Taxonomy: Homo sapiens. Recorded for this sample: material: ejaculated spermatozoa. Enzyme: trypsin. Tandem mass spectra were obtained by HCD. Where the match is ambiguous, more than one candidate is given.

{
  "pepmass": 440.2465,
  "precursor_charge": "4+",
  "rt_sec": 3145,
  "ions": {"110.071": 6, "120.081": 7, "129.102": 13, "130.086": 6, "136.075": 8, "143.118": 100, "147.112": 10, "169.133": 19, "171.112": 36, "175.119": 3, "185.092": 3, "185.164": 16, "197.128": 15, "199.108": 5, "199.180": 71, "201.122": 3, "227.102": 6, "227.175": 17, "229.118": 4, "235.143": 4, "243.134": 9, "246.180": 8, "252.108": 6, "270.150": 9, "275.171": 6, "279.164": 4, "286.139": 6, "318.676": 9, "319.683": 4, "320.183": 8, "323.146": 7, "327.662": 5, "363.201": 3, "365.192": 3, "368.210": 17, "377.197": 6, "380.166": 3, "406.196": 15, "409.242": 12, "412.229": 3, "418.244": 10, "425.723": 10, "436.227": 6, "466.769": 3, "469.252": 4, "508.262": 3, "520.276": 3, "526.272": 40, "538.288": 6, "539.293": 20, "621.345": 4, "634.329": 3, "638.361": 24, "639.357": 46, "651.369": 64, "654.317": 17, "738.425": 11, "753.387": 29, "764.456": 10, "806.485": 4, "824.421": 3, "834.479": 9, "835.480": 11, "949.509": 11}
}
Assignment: GLDPARVN[Deamidated]VPVIGGHAGK (prob. 99%)
Modified residues: deamidation on N8
Elemental formula: C77H128N24O23
Intensity explained: 45%
Backbone bonds with an ion: 11 of 17
Taxon: Homo sapiens
Stretches of unproven order: G1-L2, P4-N8, A16-G17
Peak assignments: 143.118 -> a_2 | 639.357 -> y_7 | 526.272 -> y_6 | 171.112 -> b_2 | 638.361 -> internal PARVN[Deamidated]V | 539.293 -> internal PARVN[Deamidated] | 129.102 -> y_1-H2O | 835.480 -> y_9 | 738.425 -> y_8 | 147.112 -> y_1 | 418.244 -> y_9++ | 320.183 -> y_7++ | 323.146 -> internal GGHA | 286.139 -> b_3 | 110.071 -> Imm-H | 252.108 -> internal GGH | 130.086 -> y_1-NH3 | 275.171 -> y_3 | 469.252 -> y_5 | 279.164 -> y_9+++ | 365.192 -> internal IGGH | 412.229 -> y_4 | 824.421 -> b_8